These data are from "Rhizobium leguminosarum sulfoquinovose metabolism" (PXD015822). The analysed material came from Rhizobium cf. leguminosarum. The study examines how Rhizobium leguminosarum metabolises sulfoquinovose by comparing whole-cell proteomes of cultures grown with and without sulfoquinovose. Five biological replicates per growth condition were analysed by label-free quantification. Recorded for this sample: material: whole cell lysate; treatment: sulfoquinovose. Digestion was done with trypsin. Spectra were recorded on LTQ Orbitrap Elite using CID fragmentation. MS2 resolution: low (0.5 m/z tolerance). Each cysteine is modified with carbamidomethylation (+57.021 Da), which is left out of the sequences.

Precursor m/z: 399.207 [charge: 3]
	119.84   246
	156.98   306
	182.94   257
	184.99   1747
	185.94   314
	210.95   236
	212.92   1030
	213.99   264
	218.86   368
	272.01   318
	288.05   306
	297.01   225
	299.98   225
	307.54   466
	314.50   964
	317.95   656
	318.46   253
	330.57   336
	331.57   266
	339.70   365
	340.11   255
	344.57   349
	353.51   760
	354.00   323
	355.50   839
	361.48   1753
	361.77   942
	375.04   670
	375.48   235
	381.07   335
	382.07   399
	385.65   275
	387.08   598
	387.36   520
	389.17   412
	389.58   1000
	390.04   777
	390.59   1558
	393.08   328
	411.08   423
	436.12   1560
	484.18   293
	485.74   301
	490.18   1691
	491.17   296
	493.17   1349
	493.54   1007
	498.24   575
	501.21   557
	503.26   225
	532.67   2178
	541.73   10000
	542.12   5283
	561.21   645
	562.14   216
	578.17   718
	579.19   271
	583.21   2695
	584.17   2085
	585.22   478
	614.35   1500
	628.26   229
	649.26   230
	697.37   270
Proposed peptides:
  LPAHDTADSIR (prob. 99%)
Mods: none | Formula: C50H82N16O18 | Share of listed intensity explained: 35% | Backbone bonds with an ion: 6 of 10 | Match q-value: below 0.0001
What each peak is: 210.95: b2+, 288.05: y2+, 361.48: y10+++, 389.58: y7++, 490.18: y4+, 491.17: y4+ iso1, 493.17: y9++, 532.67: y10-H2O++, 541.73: y10++, 561.21: y5+, 562.14: y5+ iso1